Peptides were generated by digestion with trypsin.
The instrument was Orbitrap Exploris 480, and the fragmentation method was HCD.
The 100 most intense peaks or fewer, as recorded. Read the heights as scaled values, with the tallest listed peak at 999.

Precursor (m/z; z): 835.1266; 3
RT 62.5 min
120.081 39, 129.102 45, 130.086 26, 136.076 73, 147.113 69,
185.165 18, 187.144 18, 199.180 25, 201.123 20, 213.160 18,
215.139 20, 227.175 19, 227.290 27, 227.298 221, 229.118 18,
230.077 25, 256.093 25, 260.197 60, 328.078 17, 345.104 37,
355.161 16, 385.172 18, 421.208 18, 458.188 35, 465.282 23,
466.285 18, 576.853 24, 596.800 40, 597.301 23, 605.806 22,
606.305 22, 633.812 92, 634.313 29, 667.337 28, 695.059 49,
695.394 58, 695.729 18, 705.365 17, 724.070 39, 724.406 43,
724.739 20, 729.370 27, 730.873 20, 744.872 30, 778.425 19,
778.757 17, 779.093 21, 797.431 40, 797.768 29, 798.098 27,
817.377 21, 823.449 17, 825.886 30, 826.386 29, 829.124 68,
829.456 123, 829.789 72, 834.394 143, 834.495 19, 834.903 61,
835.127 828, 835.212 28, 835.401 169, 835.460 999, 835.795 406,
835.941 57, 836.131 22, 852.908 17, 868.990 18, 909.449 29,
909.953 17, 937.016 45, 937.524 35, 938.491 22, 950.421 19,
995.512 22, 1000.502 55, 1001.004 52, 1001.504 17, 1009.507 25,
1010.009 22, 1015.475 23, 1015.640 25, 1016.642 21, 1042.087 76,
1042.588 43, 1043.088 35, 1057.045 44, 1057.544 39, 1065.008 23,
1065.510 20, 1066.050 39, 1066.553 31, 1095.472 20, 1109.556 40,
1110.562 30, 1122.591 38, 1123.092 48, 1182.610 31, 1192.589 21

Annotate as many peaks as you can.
{"147.113": "y1", "260.197": "y2", "187.144": "y3++", "1015.640": "y9", "576.853": "y10++", "937.016": "y17++", "1042.087": "y19++", "724.070": "y20+++", "778.425": "y21+++", "797.431": "y22+++", "421.208": "b4", "744.872": "b14++", "852.908": "b16++", "909.449": "b17++", "1009.507": "b19++", "1066.050": "b20++", "1122.591": "b21++", "129.102": "y1-H2O", "130.086": "y1-NH3", "667.337": "b13-H2O++", "1000.502": "b19-H2O++", "1057.045": "b20-H2O++", "829.124": "prec-H2O+++", "829.456": "prec-NH3+++", "835.127": "prec+++", "136.076": "imm(Y)", "724.406": "y20+++ isotope", "724.739": "y20+++ 2nd isotope", "778.757": "y21+++ isotope", "779.093": "y21+++ 2nd isotope", "797.768": "y22+++ isotope", "798.098": "y22+++ 2nd isotope", "829.789": "prec-NH3+++ isotope", "835.460": "prec+++ isotope", "835.795": "prec+++ 2nd isotope", "836.131": "prec+++ 3rd isotope", "909.953": "b17++ isotope", "937.524": "y17++ isotope", "1001.004": "b19-H2O++ isotope", "1001.504": "b19-H2O++ 2nd isotope", "1010.009": "b19++ isotope", "1016.642": "y9 isotope", "1042.588": "y19++ isotope", "1043.088": "y19++ 2nd isotope", "1057.544": "b20-H2O++ isotope", "1066.553": "b20++ isotope", "1123.092": "b21++ isotope"}

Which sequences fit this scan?
LGYSPLHQAAQQGHTDIVTLLLK
Certainty: 0.99
Competing matches: nothing close